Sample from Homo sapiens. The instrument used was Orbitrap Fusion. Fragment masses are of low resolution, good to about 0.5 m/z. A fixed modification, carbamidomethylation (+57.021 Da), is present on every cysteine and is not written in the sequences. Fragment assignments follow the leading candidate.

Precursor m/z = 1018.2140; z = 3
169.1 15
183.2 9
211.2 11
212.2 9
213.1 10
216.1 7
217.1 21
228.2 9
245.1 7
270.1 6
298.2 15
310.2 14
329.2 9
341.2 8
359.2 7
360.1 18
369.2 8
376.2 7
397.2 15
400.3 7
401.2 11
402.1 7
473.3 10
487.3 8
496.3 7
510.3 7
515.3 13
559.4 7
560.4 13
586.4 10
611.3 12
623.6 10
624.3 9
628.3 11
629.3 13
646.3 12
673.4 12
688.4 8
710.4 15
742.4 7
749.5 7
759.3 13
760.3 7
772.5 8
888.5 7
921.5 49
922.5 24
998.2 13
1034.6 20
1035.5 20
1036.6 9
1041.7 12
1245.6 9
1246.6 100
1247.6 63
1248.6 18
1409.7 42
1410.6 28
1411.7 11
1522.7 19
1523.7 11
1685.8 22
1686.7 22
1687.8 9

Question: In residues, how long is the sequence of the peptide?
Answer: A total of 27 residues.

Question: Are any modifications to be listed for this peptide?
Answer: Yes, it is modified: a heavy SILAC label on K21 and a heavy SILAC label on K27.

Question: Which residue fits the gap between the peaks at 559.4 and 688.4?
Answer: The match is glutamate (E): gap 129.0, residue mass 129.0.

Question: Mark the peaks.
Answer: y3 +FGK[+8.0142] = 359.2; y5 +EA = 559.4; y6 +E = 688.4; y8 +PK[+8.0142] = 921.5; y9 +I = 1034.6; y11 +PD = 1246.6; y11++ = 624.3; y12 +Y = 1409.7; y13 +L = 1522.7; y14 +Y = 1685.8; y17++ +PLV = 998.2; y18++ +S = 1041.7; b2 +IM = 245.1; b3 +D = 360.1; b6 +ATN = 646.3; b7 +I = 759.3; y3-H2O = 341.2; b6-H2O = 628.3; b6-NH3 = 629.3; b7-NH3 = 742.4; a2 = 217.1; b7 M+1 = 760.3; y8 M+1 = 922.5; y12 M+1 = 1410.6; y13 M+1 = 1523.7; y14 M+1 = 1686.7

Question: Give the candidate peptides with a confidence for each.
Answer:
1. IMDATNILVSPLVYLYPDIPK[+8.0142]EEAFGK[+8.0142]: very high

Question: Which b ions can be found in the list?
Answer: b2, b3, b6 and b7.

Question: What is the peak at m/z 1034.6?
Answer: m/z 1034.6 represents y9, namely the last 9 residues (IPKEEAFGK), charge 1+.

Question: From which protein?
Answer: Signal transducer and activator of transcription 3 (STAT3, P40763), residues 659 to 685.